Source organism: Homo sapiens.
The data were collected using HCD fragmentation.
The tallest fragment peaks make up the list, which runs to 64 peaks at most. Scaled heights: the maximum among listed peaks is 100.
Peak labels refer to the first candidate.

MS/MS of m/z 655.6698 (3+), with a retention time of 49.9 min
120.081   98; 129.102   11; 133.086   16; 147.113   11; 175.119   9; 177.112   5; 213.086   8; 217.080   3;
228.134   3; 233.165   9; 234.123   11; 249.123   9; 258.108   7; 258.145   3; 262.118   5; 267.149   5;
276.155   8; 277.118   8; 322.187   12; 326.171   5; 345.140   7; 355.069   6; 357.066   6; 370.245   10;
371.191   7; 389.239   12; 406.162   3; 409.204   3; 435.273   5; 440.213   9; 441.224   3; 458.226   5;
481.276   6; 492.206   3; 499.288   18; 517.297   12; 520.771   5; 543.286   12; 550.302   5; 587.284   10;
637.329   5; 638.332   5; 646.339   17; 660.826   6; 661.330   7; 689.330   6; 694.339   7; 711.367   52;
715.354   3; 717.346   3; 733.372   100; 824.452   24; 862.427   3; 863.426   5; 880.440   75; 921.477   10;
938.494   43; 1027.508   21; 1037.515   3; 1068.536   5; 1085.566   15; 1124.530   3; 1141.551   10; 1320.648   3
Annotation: y6 at 733.372; immonium F at 120.081; y7 at 880.440; b6 at 711.367; b8 at 938.494; b7 at 824.452; y8 at 1027.508; b4 at 499.288; y5 at 646.339; b9 at 1085.566; b9++ at 543.286; y4 at 517.297; y3 at 389.239; internal NF-CO at 234.123; y1 at 147.113; y1-H2O at 129.102; b3 at 370.245; internal PDINF at 587.284; b8-NH3 at 921.477; y9 at 1141.551; internal PDIN at 440.213; internal PD at 213.086; y2 at 276.155; b6-NH3 at 694.339; internal SEQ at 345.140; internal LQE at 371.191; internal QE at 258.108; b4-H2O at 481.276; b9-NH3 at 1068.536; internal PDI at 326.171; b3-NH3++ at 177.112; internal NF at 262.118; internal SEQL at 458.226; y2-H2O at 258.145; internal SE at 217.080; internal IN at 228.134; internal FSEQ at 492.206; y9-NH3 at 1124.530
First choice: KLQEPDINFFSEQLEK - 99%
Modifications: none
Monoisotopic mass: 1963.9891 Da
Share of listed intensity explained: 82%
Bonds covered: 12 of 15
Organism: Homo sapiens
Precursor neutral mass: 1963.988 Da
Stretches of unproven order: K1-Q3, P5-D6